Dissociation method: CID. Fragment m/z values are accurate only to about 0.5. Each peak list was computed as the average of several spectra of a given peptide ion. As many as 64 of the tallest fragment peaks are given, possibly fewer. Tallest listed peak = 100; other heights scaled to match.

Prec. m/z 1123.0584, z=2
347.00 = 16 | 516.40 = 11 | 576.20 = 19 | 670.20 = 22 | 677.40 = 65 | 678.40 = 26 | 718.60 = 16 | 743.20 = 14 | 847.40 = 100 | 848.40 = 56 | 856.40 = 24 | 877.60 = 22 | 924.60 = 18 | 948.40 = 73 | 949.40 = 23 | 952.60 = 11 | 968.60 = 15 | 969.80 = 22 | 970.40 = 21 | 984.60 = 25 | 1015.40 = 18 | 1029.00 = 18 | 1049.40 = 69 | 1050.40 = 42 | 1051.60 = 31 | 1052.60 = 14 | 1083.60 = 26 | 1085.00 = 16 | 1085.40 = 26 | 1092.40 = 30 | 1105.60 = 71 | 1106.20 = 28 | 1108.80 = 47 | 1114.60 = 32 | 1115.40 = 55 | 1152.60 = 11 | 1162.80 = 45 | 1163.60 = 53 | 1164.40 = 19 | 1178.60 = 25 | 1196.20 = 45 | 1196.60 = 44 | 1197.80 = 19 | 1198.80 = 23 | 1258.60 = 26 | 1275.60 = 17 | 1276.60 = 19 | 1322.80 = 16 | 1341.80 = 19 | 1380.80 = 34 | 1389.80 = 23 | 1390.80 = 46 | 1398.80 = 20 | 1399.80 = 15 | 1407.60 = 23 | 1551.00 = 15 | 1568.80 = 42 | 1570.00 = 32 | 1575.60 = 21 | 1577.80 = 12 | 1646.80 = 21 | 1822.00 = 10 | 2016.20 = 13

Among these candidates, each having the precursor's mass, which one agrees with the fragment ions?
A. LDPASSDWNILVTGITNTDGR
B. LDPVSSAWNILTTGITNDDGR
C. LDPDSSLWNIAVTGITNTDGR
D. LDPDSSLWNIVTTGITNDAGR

Answer B: LDPVSSAWNILTTGITNDDGR. b and y ions with a match: 2 for A, 18 for B, 1 for C and 1 for D.

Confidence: 99%
Annotation:
m/z 347.00: y3
m/z 516.40: y10-H2O++
m/z 576.20: y5
m/z 670.20: b7
m/z 677.40: y6
m/z 678.40: y6 M+1
m/z 847.40: y8
m/z 848.40: y8 M+1
m/z 856.40: b8
m/z 948.40: y9
m/z 949.40: y9 M+1
m/z 952.60: b9-H2O
m/z 970.40: b9
m/z 1049.40: y10
m/z 1050.40: y10 M+1
m/z 1083.60: b10
m/z 1162.80: y11
m/z 1178.60: b11-H2O
m/z 1196.60: b11
m/z 1258.60: y12-NH3
m/z 1275.60: y12
m/z 1380.80: b13-H2O
m/z 1389.80: y13
m/z 1398.80: b13
m/z 1399.80: b13 M+1
m/z 1568.80: b15
m/z 1570.00: b15 M+1
m/z 1575.60: y14
m/z 1646.80: y15